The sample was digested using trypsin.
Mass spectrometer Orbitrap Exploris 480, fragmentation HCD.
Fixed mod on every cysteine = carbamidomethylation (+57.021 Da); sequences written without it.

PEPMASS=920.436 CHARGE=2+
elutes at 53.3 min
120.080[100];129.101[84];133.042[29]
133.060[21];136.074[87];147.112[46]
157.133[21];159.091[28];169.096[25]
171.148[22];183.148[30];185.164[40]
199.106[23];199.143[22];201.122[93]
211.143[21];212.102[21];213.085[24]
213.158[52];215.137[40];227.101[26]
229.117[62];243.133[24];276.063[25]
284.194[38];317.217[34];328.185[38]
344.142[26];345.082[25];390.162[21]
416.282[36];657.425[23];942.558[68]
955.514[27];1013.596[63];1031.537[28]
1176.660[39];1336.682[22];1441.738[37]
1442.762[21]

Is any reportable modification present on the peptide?
No modification to report.

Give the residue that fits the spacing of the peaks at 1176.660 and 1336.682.
Difference 160.022, in line with cysteine (C) with carbamidomethylation (residue mass 160.031).

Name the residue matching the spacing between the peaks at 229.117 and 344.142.
Delta = 115.025; match: aspartate (D) (residue mass 115.027).

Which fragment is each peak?
147.112: y1+ +K, 317.217: y3+ +GL, 416.282: y4+ +V, 657.425: y7+ +AAV, 942.558: y10+ +GDI, 1013.596: y11+ +A, 1176.660: y12+ +Y, 1336.682: y13+ +C, 229.117: b2+ +DI, 344.142: b3+ +D, 129.101: y1-H2O+, 201.122: a2+, 133.042: immonium C(cam), 136.074: immonium Y

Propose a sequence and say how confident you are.
DIDCCYAGDIAAVVGLK, probability 99%